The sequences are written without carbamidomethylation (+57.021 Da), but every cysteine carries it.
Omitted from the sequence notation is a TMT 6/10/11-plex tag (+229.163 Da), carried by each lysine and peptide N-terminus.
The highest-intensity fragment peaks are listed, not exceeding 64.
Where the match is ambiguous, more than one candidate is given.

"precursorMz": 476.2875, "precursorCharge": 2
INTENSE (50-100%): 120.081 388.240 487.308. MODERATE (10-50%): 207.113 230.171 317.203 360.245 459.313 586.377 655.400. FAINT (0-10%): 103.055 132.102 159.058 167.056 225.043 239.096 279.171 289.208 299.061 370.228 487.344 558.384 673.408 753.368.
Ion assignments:
Imm-F: 120.08
y1: 132.10
tag ion: 230.17
y2: 279.17
a1: 289.21
b1: 317.20
a2: 360.25
b2-H2O: 370.23
b2: 388.24
a3: 459.31
b3: 487.31
a4: 558.38
b4: 586.38
b5-H2O: 655.40
b5: 673.41
Match: SAVVSFL
Estimated confidence: 0.99
Molecular formula: C42[13C]4H75N8[15N]O12
Monoisotopic mass: 950.5640 Da
Explained intensity: 91%
Organism: Danio rerio
Measured neutral mass: 950.560 Da

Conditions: This sample is of Danio rerio origin. Digestion was done with trypsin. MS/MS acquired on Q Exactive.